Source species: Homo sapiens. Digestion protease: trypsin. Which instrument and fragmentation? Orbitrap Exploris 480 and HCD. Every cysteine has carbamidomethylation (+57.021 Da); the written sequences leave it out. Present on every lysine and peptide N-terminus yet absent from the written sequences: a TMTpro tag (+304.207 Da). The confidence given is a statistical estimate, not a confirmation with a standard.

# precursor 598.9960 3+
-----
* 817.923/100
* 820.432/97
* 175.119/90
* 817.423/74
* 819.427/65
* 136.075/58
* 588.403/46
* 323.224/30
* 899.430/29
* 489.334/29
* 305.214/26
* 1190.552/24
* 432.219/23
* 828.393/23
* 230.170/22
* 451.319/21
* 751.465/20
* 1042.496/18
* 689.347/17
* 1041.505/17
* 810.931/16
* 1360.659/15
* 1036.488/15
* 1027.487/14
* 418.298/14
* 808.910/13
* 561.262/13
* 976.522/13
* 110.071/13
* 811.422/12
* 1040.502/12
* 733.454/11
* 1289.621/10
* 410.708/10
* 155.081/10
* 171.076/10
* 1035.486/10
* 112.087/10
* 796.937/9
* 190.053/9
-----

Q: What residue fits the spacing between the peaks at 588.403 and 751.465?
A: Gap 163.062: tyrosine (Y), residue mass 163.063.

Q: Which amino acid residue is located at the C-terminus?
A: Arginine (R)

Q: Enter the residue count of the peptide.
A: Length: 14 residues.

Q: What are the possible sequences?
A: LAVYQAGAREGAER 99%

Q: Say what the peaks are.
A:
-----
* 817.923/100 unassigned
* 820.432/97 unassigned
* 175.119/90 y1
* 817.423/74 unassigned
* 819.427/65 unassigned
* 136.075/58 immonium Y
* 588.403/46 b3
* 323.224/30 unassigned
* 899.430/29 y9-NH3
* 489.334/29 b2
* 305.214/26 tag ion
* 1190.552/24 y11-NH3
* 432.219/23 y4
* 828.393/23 y8-NH3
* 230.170/22 unassigned
* 451.319/21 unassigned
* 751.465/20 b4
* 1042.496/18 unassigned
* 689.347/17 y13²⁺
* 1041.505/17 unassigned
* 810.931/16 b13²⁺
* 1360.659/15 y13-NH3
* 1036.488/15 unassigned
* 1027.487/14 y10-NH3
* 418.298/14 b1
* 808.910/13 unassigned
* 561.262/13 y5
* 976.522/13 unassigned
* 110.071/13 unassigned
* 811.422/12 unassigned
* 1040.502/12 unassigned
* 733.454/11 b4-H2O
* 1289.621/10 y12-NH3
* 410.708/10 unassigned
* 155.081/10 unassigned
* 171.076/10 unassigned
* 1035.486/10 unassigned
* 112.087/10 immonium R-NH3
* 796.937/9 unassigned
* 190.053/9 unassigned
-----

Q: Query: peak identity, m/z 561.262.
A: Ion y5 is the peak at m/z 561.262: the last 5 residues (EGAER), charge 1+.

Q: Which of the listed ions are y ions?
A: y1, y4, y5 and y13.

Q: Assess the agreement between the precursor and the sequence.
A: Expected m/z 598.9976; deviation -2.6 ppm.

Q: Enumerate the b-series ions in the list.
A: b1, b2, b3, b4 and b13.